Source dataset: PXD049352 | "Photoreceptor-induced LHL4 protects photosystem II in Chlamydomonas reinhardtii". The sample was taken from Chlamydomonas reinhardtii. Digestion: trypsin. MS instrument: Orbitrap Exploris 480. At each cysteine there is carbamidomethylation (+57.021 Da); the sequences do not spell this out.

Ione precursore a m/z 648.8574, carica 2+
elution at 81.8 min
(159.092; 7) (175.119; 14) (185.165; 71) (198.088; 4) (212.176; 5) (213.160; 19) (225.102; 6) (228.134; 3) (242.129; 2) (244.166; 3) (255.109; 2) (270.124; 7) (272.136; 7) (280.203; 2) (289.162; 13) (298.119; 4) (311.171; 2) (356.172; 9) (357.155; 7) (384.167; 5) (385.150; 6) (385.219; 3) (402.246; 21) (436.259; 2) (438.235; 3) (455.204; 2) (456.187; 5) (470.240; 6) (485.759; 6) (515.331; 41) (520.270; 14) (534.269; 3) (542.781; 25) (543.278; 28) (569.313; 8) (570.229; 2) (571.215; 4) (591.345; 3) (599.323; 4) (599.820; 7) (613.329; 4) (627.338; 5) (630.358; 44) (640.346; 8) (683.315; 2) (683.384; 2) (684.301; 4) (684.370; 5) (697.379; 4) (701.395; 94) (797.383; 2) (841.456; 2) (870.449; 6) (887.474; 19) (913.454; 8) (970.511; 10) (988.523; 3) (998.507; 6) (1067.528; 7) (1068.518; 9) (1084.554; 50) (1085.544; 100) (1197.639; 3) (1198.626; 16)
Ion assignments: 175.119 [y1] | 289.162 [y2] | 402.246 [y3] | 515.331 [y4] | 630.358 [y5] | 701.395 [y6] | 887.474 [y7] | 970.511 [y8] | 485.759 [y8 2+] | 1084.554 [y9] | 542.781 [y9 2+] | 1197.639 [y10] | 599.323 [y10 2+] | 213.160 [b2] | 272.136 [y2-NH3] | 385.219 [y3-NH3] | 613.329 [y5-NH3] | 683.384 [y6-H2O] | 684.370 [y6-NH3] | 870.449 [y7-NH3] | 1067.528 [y9-NH3] | 534.269 [y9-NH3 2+] | 185.165 [a2] | 640.346 [precursor-NH3 2+] | 198.088 [internal NT[Dehydrated]] | 228.134 [internal LN] | 242.129 [internal T[Dehydrated]W-CO] | 270.124 [internal T[Dehydrated]W] | 311.171 [internal LNT[Dehydrated]] | 384.167 [internal NT[Dehydrated]W] | 455.204 [internal NT[Dehydrated]WA] | 456.187 [internal T[Dehydrated]WAD] | 159.092 [imm. W] | 543.278 [y9 2+ 13C]
Candidate: VLNT[Dehydrated]WADIINR
ID confidence: 0.90
Elemental formula: C59H93N17O16 | Calculated mass: 1295.6986 Da | Precursor error: +1.3 ppm | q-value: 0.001 | Protein match: Photosystem II protein D1 (psbA, P07753) | Taxon: Chlamydomonas reinhardtii | Precursor neutral mass: 1295.700 Da | Residues the ladder does not order: none